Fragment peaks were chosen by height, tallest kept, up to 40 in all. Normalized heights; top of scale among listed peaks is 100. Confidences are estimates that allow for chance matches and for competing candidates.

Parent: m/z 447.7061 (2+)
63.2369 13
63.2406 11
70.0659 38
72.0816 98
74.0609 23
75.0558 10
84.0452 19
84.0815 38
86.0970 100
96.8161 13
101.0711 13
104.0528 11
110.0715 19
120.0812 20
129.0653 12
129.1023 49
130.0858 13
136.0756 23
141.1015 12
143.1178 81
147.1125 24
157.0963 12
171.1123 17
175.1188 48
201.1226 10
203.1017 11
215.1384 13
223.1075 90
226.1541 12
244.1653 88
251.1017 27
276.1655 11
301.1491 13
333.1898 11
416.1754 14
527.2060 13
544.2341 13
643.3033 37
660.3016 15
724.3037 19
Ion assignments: 86.0970 -> imm(L/I), 244.1653 -> y(2), 143.1178 -> a(2), 129.1023 -> y(1)-18, 70.0659 -> imm(P), 84.0815 -> imm(K-17), 147.1125 -> y(1), 724.3037 -> y(6), 84.0452 -> imm(E-18), 171.1123 -> b(2), 660.3016 -> y(6)-64, 130.0858 -> y(1)-17, 226.1541 -> y(2)-18, 104.0528 -> imm(M)
Candidate peptides:
1. GLGEM(ox)M(ox)PK: probable
Error: -1.1 ppm | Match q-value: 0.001

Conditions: The sample: organism: Synechococcus; treatment: cyanophage infection. Digestion: trypsin. Mass spectrometer Q Exactive, fragmentation HCD.